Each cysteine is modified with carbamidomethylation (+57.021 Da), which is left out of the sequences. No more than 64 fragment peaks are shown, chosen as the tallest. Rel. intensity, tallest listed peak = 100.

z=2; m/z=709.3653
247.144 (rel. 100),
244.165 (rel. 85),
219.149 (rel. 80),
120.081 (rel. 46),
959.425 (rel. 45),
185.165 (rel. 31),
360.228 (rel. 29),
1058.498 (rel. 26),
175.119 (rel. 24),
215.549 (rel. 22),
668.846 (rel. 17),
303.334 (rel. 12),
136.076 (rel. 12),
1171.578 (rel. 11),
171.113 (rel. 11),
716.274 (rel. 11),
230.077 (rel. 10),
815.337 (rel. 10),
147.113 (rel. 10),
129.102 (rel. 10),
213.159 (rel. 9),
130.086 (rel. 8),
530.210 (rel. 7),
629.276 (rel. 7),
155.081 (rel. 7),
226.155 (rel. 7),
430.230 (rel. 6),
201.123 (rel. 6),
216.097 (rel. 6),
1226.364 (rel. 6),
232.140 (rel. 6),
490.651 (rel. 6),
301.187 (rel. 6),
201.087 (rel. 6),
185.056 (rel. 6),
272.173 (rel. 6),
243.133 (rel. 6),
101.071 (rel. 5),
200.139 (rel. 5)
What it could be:
  FVLVAEDDVADPK (0.99)
Mods: none
Molecular formula: C64H100N14O22
Calculated monoisotopic mass: 1416.7137 Da
Precursor mass error: +1.7 ppm
Intensity explained: 72%
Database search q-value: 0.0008
Neutral mass: 1416.716 Da
Explained peaks:
247.144 (rel. 100) "b2",
244.165 (rel. 85) "y2",
219.149 (rel. 80) "a2",
120.081 (rel. 46) "imm F",
959.425 (rel. 45) "y9",
185.165 (rel. 31) "VL-CO internal",
360.228 (rel. 29) "b3",
1058.498 (rel. 26) "y10",
175.119 (rel. 24) "none",
215.549 (rel. 22) "none",
668.846 (rel. 17) "none",
303.334 (rel. 12) "none",
136.076 (rel. 12) "none",
1171.578 (rel. 11) "y11",
171.113 (rel. 11) "VA internal",
716.274 (rel. 11) "none",
230.077 (rel. 10) "none",
815.337 (rel. 10) "none",
147.113 (rel. 10) "y1",
129.102 (rel. 10) "y1-H2O",
213.159 (rel. 9) "VL internal",
130.086 (rel. 8) "y1-NH3",
530.210 (rel. 7) "none",
629.276 (rel. 7) "none",
155.081 (rel. 7) "none",
226.155 (rel. 7) "y2-H2O",
430.230 (rel. 6) "y4",
201.123 (rel. 6) "none",
216.097 (rel. 6) "none",
1226.364 (rel. 6) "none",
232.140 (rel. 6) "none",
490.651 (rel. 6) "none",
301.187 (rel. 6) "none",
201.087 (rel. 6) "AE internal",
185.056 (rel. 6) "none",
272.173 (rel. 6) "none",
243.133 (rel. 6) "none",
101.071 (rel. 5) "none",
200.139 (rel. 5) "none"

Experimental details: Digest: trypsin. Tandem mass spectra were obtained on Q Exactive HF.